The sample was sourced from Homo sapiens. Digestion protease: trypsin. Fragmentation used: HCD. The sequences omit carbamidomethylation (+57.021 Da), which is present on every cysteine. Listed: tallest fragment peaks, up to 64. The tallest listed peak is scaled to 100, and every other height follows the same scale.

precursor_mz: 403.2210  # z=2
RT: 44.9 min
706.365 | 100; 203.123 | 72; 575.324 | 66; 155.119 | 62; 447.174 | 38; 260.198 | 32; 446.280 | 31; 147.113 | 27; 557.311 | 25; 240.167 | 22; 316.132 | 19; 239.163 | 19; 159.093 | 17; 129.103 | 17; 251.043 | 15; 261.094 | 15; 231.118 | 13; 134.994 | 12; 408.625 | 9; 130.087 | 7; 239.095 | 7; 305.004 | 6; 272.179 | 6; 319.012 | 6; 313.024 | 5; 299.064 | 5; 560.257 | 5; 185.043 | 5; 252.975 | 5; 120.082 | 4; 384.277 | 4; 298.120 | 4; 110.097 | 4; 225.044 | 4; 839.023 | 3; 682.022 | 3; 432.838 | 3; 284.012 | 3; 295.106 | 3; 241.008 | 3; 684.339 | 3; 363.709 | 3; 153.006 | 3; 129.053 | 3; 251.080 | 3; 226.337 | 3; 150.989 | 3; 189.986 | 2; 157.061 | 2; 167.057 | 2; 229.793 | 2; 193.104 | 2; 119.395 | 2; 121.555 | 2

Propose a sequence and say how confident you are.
{"VMEWLK": "almost certain, 99%"}

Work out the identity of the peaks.
129.10 [y1-H2O] | 130.09 [y1-NH3] | 147.11 [y1] | 159.09 [imm. W] | 203.12 [a2] | 231.12 [b2] | 260.20 [y2] | 261.09 [internal-ME] | 298.12 [internal-EW-H2O] | 316.13 [internal-EW] | 446.28 [y3] | 447.17 [internal-MEW] | 557.31 [y4-H2O] | 560.26 [internal-MEWL] | 575.32 [y4] | 706.37 [y5]

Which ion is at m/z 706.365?
Ion y5 is the peak at m/z 706.365: the last 5 residues (MEWLK), charge 1+.